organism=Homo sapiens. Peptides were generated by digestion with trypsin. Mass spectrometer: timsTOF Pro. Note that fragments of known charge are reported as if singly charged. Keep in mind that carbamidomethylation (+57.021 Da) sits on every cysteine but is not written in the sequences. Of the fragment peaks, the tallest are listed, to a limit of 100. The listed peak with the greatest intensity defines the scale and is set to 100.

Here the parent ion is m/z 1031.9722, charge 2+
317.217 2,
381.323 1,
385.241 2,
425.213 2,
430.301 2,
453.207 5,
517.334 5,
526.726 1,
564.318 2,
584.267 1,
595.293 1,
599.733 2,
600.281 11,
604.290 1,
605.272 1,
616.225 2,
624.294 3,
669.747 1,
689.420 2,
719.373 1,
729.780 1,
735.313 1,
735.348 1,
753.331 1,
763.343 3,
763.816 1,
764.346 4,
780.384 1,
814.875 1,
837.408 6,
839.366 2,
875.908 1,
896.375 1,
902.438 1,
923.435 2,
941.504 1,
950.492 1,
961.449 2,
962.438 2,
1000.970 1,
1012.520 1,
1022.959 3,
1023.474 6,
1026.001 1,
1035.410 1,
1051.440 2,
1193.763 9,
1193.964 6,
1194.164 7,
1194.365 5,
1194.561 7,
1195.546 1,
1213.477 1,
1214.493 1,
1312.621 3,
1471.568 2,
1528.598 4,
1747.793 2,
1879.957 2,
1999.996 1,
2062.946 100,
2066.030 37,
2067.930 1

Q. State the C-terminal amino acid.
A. Lysine (K)

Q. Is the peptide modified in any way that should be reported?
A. Yes, this peptide carries acetylation on the N-terminus.

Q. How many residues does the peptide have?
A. Residues: 17.

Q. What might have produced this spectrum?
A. [Acetyl]-TTAHFYCQYCTASLLGK
P(correct): 99%
Next best: none

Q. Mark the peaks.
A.
y3+ 317.217
a4+ 425.213
y4+ 430.301
b4+ 453.207
y5+ 517.334
b5+ 600.281
y7+ 689.420
b11-NH3++ 729.780
a6+ 735.348
b6+ 763.343
y9+ 1012.520
precursor-H2O++ 1022.959
precursor-NH3++ 1023.474
b8+ 1051.440
b9+ 1214.493
b12-H2O+ 1528.598
y14+ 1747.793
precursor+ 2062.946

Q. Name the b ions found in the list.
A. b4, b5, b6, b8 and b9.